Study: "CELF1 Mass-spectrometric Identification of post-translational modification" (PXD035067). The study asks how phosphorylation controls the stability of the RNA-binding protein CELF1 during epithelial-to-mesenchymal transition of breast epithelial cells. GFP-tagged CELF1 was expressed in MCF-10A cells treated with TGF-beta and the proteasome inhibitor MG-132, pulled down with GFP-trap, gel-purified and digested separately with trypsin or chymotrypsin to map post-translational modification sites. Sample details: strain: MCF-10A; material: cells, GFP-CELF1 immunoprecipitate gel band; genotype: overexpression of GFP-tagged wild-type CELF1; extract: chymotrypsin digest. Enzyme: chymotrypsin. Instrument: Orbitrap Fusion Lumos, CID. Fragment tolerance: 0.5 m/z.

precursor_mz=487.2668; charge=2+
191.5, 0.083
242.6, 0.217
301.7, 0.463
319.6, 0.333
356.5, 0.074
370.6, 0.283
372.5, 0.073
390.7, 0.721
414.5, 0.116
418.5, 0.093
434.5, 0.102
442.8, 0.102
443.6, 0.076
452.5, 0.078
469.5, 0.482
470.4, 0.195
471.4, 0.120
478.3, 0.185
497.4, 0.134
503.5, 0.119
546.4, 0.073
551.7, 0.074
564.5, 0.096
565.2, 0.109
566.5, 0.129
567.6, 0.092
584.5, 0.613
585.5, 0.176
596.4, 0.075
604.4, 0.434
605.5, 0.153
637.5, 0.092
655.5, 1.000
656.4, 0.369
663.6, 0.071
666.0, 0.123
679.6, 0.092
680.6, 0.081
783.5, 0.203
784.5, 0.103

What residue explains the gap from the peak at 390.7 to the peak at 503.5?
The two peaks differ by 112.8; this matches leucine or isoleucine (L/I), residue mass 113.1.

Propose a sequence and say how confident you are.
  GALQTLAGATA: high

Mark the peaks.
319.6  y(4)
370.6  b(4)
372.5  y(5)-H2O
390.7  y(5)
478.3  precursor-H2O(2+)
503.5  y(6)
566.5  b(6)-H2O
584.5  b(6)
585.5  b(6) 13C
604.4  y(7)
605.5  y(7) 13C
637.5  b(7)-H2O
655.5  b(7)
656.4  b(7) 13C
783.5  b(9)
784.5  b(9) 13C

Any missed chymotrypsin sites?
Total missed: 2 (after L3 and L6).